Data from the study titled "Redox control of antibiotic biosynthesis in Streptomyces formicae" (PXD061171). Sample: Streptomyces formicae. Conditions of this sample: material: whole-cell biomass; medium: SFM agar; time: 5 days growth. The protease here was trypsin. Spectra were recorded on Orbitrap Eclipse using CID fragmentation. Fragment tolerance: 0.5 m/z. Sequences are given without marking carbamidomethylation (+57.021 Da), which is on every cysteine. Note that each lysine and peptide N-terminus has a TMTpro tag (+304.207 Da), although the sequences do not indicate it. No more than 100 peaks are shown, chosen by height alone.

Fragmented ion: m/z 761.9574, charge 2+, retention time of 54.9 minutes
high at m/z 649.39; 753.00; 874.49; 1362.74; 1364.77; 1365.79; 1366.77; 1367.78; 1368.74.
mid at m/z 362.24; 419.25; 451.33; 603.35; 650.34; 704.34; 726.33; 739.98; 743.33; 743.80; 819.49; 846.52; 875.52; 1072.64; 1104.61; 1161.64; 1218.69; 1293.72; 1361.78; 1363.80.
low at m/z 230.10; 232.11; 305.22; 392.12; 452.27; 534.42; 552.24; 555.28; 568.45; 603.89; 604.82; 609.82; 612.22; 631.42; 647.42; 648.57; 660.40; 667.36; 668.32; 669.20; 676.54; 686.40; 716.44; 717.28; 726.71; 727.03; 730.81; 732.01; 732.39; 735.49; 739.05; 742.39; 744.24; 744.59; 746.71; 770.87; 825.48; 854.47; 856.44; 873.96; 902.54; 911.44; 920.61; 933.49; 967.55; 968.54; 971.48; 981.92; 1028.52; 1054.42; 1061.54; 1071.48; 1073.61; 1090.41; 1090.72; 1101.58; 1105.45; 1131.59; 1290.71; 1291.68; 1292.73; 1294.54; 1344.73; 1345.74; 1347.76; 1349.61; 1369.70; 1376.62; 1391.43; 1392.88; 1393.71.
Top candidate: GGPSTGLPTK, probability 0.99
Molecular formula: C55[13C]14H117N13[15N]4O20
Calculated mass: 1521.9012 Da
Precursor mass error: -0.6 ppm
Share of listed intensity explained: 45%
Bond coverage: 7 of 9
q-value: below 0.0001
Precursor neutral mass: 1521.900 Da
Stretches of unproven order: P3-S4, G6-L7
Identified fragments: 451.33 = y1 | 552.24 = y2 | 649.39 = y3 | 819.49 = y5 | 920.61 = y6 | 1104.61 = y8 | 1161.64 = y9 | 362.24 = b1 | 419.25 = b2 | 603.35 = b4 | 704.34 = b5 | 874.49 = b7 | 1072.64 = b9 | 631.42 = y3-H2O | 686.40 = b5-H2O | 743.33 = b6-H2O | 856.44 = b7-H2O | 846.52 = a7 | 753.00 = precursor-H2O++ | 452.27 = y1 isotope | 650.34 = y3 isotope | 875.52 = b7 isotope | 1073.61 = b9 isotope | 1105.45 = y8 isotope